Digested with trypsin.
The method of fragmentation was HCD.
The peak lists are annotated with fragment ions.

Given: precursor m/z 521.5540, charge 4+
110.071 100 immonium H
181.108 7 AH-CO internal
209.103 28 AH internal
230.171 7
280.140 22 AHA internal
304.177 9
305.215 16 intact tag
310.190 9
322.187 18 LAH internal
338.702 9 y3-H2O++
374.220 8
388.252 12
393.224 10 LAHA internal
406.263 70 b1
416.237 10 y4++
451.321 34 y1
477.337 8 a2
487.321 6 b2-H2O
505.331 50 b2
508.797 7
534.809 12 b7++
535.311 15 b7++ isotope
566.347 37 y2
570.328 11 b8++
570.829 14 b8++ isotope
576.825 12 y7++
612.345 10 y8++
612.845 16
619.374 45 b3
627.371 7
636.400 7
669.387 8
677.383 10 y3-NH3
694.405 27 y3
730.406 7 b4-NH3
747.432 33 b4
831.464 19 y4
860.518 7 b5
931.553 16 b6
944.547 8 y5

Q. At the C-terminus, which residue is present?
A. Lysine, written K.

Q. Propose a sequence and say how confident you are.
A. [TMTpro]-TVNQLAHALHQDK[TMTpro]
ID confidence: secure, 99%

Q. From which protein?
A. Mitofusin-2 (MFN2, O95140), residues 159 to 171.

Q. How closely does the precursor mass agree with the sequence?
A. Calculation gives m/z 521.5531, hence an error of +1.8 ppm.

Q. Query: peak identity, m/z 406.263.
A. The m/z 406.263 peak is b1, meaning the first residue (T), charge 1+.